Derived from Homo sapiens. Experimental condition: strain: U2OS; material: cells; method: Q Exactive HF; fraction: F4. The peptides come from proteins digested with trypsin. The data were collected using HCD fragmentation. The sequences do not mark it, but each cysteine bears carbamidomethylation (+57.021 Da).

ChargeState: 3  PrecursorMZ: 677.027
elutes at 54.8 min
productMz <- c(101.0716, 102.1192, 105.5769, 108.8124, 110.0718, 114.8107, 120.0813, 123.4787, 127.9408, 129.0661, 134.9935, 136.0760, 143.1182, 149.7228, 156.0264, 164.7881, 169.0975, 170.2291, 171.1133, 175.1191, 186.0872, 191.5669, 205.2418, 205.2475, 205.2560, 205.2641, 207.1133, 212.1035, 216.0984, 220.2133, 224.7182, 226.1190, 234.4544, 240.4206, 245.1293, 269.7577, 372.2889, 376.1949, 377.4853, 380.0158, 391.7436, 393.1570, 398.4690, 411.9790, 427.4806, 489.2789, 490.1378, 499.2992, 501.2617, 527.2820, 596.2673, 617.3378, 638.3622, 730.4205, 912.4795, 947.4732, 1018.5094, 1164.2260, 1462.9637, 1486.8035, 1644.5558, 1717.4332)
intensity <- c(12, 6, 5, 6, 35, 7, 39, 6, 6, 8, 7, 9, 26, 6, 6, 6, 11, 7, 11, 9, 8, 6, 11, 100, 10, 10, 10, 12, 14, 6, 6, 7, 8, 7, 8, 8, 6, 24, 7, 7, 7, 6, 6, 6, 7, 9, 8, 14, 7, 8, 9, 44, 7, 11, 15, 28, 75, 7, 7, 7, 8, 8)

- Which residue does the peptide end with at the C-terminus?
  R, arginine.

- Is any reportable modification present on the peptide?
  No modifications to list.

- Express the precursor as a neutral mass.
  That works out to 2028.059 Da: (m/z − 1.00728) × 3.

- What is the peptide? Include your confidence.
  {"GLSQPTTNLVAGCLQLNSR": 0.99}

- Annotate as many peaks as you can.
  101.07 imm Q
143.12 a2
171.11 b2
175.12 y1
376.19 y3
489.28 y4
527.28 internal-PTTNL
617.34 y5
730.42 y6
912.48 b9
947.47 y8
1018.51 y9

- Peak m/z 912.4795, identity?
  That's b9 at m/z 912.4795, in other words the first 9 residues (GLSQPTTNL), charge 1+.